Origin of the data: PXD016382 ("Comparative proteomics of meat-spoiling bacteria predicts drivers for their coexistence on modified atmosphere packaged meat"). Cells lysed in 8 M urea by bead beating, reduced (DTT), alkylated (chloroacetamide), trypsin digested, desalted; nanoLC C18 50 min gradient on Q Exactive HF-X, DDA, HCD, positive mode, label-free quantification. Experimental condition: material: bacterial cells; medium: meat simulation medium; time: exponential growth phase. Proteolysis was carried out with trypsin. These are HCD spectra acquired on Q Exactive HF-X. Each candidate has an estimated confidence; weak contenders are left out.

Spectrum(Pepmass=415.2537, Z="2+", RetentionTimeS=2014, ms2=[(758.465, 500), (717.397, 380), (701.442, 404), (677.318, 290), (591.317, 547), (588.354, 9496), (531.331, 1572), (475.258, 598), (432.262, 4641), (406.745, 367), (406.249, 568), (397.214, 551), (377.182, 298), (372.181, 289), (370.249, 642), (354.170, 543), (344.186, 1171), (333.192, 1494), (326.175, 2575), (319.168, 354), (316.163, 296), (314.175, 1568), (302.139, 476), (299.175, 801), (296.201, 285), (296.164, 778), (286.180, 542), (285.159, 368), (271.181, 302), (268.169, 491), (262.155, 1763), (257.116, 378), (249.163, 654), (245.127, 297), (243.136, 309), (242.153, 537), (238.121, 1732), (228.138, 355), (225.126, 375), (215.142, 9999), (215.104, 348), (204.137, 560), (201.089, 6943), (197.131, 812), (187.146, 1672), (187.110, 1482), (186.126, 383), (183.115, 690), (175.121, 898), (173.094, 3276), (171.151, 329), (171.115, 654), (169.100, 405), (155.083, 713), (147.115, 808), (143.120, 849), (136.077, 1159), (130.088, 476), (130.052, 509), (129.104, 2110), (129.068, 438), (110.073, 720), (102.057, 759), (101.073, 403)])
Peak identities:
175.12  y(1) +R
262.16  y(2) +S
333.19  y(3) +A
432.26  y(4) +V
531.33  y(5) +V
588.35  y(6) +G
701.44  y(7) +I
758.47  y(8) +G
129.07  b(2) +AG
242.15  b(3) +I
299.18  b(4) +G
245.13  y(2)-17
316.16  y(3)-17
101.07  a(2)
271.18  a(4)
406.25  precursor-18^2
406.75  precursor-17^2
228.14  int. GIG
Proposed peptide: AGIGVVASR
Probability: 99%
Precursor error: +13.4 ppm
Cleavages seen: 8 of 8
Order not fixed by the main ion series: none